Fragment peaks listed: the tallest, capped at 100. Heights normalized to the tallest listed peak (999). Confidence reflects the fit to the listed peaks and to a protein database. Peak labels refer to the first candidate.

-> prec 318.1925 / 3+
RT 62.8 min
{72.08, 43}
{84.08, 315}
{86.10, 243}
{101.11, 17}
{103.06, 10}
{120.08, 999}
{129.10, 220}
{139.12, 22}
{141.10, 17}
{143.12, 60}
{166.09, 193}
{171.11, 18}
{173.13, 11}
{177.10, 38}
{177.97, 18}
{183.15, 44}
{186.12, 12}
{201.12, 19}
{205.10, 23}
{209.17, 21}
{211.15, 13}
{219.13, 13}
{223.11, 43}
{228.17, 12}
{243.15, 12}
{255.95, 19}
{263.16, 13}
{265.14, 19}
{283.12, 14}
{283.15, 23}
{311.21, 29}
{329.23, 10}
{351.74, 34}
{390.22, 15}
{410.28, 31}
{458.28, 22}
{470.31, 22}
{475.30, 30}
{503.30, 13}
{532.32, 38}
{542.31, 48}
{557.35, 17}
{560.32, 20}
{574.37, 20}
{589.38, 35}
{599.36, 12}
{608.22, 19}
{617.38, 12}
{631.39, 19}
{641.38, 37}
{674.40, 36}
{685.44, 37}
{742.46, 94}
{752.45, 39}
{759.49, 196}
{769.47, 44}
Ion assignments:
* 166.09 = y1+
* 223.11 = y2+
* 228.17 = b2+
* 617.38 = b6+
* 205.10 = y2-H2O+
* 211.15 = b2-NH3+
* 599.36 = b6-H2O+
* 769.47 = b8-H2O+
* 101.11 = a1+
* 589.38 = a6+
* 143.12 = internal GL-CO
* 171.11 = internal GL
* 186.12 = internal GK
* 72.08 = immonium V
* 84.08 = immonium K-NH3
* 86.10 = immonium L/I
* 120.08 = immonium F
Call: KVGKFGLGF (95%)
Mods: none
Error: +1.6 ppm
Intensity explained: 61%
Organism: Homo sapiens
Stretches of unproven order: K1-V2, G3-G6

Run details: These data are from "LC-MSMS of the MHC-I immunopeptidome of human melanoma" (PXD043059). Source species: Homo sapiens. Experimental condition: extract: MHC class I immunoprecipitated peptides. Enzyme: none (no digestion step). The peptides were measured on orbitrap.